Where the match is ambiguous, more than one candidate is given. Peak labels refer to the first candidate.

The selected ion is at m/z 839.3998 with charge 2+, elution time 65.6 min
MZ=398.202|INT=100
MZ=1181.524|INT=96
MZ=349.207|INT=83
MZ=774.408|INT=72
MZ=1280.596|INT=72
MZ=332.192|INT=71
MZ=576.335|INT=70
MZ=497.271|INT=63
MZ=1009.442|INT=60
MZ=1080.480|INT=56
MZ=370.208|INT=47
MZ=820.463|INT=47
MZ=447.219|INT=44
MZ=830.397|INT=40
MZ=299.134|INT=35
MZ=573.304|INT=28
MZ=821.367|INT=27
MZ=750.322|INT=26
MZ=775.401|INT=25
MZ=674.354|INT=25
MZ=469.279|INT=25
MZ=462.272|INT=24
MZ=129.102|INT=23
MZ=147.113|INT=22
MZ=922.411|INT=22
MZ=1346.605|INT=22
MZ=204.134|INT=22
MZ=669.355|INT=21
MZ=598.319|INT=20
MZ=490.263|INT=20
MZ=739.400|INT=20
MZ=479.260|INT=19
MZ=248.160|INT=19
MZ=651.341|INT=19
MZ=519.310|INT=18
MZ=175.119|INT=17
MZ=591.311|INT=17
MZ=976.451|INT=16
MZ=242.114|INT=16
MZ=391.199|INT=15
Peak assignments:
129.10	y(1)-H2O
147.11	y(1)
204.13	y(2)
242.11	b(3)
299.13	b(4)
332.19	y(4)
370.21	a(5)
398.20	b(5)
447.22	y(5)
469.28	a(6)
479.26	b(6)-H2O
497.27	b(6)
598.32	b(7)
651.34	b(8)-H2O
669.36	b(8)
750.32	y(8)
821.37	y(9)
830.40	p-H2O++
922.41	y(10)
1009.44	y(11)
1080.48	y(12)
1181.52	y(13)
1280.60	y(14)
1346.61	b(15)
Interpretation: PGSGVVTASTASSEN(+0.98)GAGK (very high, 99%)
Molecular formula: C67H112N20O30 | Precursor error: -0.2 ppm | Intensity explained: 65% | Backbone bonds with an ion: 13 of 18 | Species: Homo sapiens | Measured neutral mass: 1676.785 Da | Residues the ladder does not order: P1-S3, S12-E14, G16-A17

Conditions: The sample analysed here came from Homo sapiens. The sample: material: primary fallopian tube epithelial cells. Proteolytic enzyme: trypsin. Peptide fragmentation: HCD.